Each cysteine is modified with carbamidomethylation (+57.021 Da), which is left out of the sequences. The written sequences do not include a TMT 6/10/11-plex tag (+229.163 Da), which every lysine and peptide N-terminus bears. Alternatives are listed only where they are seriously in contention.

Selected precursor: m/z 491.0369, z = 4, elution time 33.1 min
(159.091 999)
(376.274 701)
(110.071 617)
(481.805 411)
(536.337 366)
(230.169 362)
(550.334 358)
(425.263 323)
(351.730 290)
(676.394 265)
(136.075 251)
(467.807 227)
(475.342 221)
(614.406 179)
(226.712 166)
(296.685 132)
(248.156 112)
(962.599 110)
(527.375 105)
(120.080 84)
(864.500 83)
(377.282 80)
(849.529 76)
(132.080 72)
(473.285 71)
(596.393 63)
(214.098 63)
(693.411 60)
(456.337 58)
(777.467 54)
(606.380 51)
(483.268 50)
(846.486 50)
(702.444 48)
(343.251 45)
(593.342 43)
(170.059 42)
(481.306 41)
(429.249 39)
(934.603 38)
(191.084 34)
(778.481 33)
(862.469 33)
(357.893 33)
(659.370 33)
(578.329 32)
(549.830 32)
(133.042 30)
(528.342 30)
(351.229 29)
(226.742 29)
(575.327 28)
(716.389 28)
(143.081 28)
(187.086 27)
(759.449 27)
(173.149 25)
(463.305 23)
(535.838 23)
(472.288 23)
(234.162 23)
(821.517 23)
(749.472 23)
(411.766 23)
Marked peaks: 110.071 (immonium H), 120.080 (immonium F), 159.091 (immonium W), 230.169 (tag ion), 351.730 (b2^2), 376.274 (y1), 377.282 (y1 isotope), 425.263 (b3^2), 429.249 (b6^3), 473.285 (y2-NH3), 481.805 (b4^2), 550.334 (b5^2), 659.370 (y3-NH3), 676.394 (y3), 702.444 (b2), 821.517 (a3), 862.469 (y4), 934.603 (a4), 962.599 (b4)
Ranking:
* KDFLHWWNK: 0.99
Molecular formula: C87[13C]12H144N19[15N]3O19; Precursor error: -5.4 ppm; Share of listed intensity explained: 60%; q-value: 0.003; Source protein: NADH dehydrogenase [ubiquinone] iron-sulfur protein 7, mitochondrial (At5g11770, Q42577); Taxon: Arabidopsis thaliana; Observed mass: 1960.118 Da

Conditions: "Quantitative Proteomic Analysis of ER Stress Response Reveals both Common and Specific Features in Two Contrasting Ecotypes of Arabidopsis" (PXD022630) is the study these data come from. This sample is of Arabidopsis thaliana origin. The sample: material: whole seedlings. The digesting enzyme was trypsin. MS instrument: Q Exactive | fragmentation: HCD.